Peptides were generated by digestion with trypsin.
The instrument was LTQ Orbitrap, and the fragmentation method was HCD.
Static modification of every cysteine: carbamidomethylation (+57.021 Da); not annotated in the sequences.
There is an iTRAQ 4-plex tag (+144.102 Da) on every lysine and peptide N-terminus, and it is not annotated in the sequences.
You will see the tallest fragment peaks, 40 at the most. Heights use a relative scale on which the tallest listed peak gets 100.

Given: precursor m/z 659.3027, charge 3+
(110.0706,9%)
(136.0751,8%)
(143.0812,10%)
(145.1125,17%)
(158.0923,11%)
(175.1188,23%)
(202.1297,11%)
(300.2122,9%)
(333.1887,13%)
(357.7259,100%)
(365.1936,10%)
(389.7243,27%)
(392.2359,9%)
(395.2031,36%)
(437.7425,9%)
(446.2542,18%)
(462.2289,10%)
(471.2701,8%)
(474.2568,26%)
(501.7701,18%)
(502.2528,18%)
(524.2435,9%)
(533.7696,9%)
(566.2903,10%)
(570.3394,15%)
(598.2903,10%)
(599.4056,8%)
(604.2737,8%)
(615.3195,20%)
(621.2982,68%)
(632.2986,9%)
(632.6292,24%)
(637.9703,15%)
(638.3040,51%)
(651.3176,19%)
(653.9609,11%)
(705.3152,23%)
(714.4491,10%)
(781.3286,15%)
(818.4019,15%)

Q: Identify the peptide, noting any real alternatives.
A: VKM[Oxidation]DCQECPEGYR
Chance of being right: 99%

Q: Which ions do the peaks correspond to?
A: y(1) +R 175.1188, y(3) +GY 395.2031, y(4) +E 524.2435, y(5) +P 621.2982, y(6) +C 781.3286, b(4)++ 389.7243, b(6)++ +CQ 533.7696, b(7)++ +E 598.2903, y(1)-NH3 158.0923, y(5)-NH3 604.2737, p-CH4SO+++ 637.9703, Y immonium 136.0751

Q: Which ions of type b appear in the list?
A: b4, b6 and b7.